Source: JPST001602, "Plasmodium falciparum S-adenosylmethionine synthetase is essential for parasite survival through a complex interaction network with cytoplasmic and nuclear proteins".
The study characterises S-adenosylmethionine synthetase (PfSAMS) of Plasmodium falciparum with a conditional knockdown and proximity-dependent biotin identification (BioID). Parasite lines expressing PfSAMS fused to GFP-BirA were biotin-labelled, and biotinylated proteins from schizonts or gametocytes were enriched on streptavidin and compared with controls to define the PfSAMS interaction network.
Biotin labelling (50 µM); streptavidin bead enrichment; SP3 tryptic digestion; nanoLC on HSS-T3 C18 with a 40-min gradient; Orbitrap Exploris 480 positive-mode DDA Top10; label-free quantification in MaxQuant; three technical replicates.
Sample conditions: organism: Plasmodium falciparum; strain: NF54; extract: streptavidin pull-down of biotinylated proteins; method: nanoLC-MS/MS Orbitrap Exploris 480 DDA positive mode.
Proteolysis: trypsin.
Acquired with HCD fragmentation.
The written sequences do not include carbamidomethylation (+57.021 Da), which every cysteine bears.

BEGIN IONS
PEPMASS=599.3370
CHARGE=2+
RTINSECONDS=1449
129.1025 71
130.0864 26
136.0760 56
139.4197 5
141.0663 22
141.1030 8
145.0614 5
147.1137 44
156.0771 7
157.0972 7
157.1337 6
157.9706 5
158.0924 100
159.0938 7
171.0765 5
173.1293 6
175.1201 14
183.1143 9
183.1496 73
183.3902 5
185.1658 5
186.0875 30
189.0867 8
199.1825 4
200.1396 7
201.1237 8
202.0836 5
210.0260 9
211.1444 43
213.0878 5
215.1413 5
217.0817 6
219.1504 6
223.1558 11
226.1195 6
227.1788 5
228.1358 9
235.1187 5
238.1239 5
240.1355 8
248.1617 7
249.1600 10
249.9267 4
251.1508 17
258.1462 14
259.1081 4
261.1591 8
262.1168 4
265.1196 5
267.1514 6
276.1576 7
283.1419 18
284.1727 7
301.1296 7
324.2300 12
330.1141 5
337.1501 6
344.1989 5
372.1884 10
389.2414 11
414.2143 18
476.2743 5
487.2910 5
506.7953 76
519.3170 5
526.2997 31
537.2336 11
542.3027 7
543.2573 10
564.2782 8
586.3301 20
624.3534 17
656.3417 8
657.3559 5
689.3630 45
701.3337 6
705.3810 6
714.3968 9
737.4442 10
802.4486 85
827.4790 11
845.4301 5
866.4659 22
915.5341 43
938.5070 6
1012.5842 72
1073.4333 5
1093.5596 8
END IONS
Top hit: NAPIIYHLEK [high]
PTMs: none
Molecular formula: C56H88N14O15
Intensity explained: 68%
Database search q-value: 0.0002
Order not fixed by the main ion series: N1-A2
Labelled peaks:
158.0924,a2
802.4486,y6
506.7953,y8²⁺
183.1496,int(PI-CO)
1012.5842,y8
129.1025,y1-H2O
136.0760,imm(Y)
689.3630,y5
147.1137,y1
915.5341,y7
211.1444,int(PI)
526.2997,y4
186.0875,b2
130.0864,y1-NH3
414.2143,int(IYH)
283.1419,b3
251.1508,int(HL)
624.3534,int(PIIYH)
258.1462,y2-H2O
324.2300,int(PII)
223.1558,int(HL-CO)
389.2414,y3
543.2573,int(YHLE)
301.1296,int(YH)
276.1576,y2
159.0938,a2 isotope
487.2910,int(PIIY)